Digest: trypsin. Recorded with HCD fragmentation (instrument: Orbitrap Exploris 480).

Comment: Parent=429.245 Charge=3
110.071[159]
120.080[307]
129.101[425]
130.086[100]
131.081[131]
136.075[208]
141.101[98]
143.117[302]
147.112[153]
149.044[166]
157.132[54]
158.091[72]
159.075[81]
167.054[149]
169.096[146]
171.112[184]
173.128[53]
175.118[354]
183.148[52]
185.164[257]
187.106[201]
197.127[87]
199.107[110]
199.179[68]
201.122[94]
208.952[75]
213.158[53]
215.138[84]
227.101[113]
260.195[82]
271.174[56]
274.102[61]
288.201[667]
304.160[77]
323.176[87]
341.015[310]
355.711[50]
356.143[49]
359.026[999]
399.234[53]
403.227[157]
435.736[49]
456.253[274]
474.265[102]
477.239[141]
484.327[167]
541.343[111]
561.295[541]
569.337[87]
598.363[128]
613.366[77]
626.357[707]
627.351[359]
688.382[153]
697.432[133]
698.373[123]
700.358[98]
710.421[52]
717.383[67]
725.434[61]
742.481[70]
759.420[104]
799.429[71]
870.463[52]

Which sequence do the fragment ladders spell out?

With m/z 429.245 and charge 3+, the precursor has a neutral mass of 1284.713 Da.

We read the y series from the C-terminus, starting from water plus a proton (19.018):
y1 175.118: +156.100 = R
y2 288.201: +113.083 = L/I
y3 403.227: +115.026 = D
y4 474.265: +71.038 = A
y5 561.295: +87.030 = S
y? 717.383: +156.088 = a gap that fits R, or G + V (order open)
Mass difference, last y ion to MH+: 568.34 = residues not identified by this step

Stepping through the b ions from the N-terminus, beginning from a proton (1.007):
b? 399.234: +398.227 = residues not identified by this step
b? 456.253: +57.019 = G
b? 569.337: +113.084 = L/I
b? 626.357: +57.020 = G

b 626.357 plus y 561.295 differs from the neutral mass plus two protons by 99.08 = V

These steps get as far as [398.227 Da]GLGVSADLR, leaving the gaps open. L is written for L/I.

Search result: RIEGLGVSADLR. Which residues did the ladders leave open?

The gap of 398.227 is RIE, calculated 398.228.
Its calculated mass is 1284.715 Da, and the precursor gives 1284.713.

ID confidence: secure
Fragment annotation: y1 = 175.118, y2 = 288.201, y3 = 403.227, y4 = 474.265, y5 = 561.295, y7 = 717.383, b3 = 399.234, b4 = 456.253, b5 = 569.337, b6 = 626.357, y1-NH3 = 158.091, y2-NH3 = 271.174, y7-NH3 = 700.358, y9-NH3 = 870.463, y9-NH3^2+ = 435.736, a5 = 541.343, a6 = 598.363, int SAD = 274.102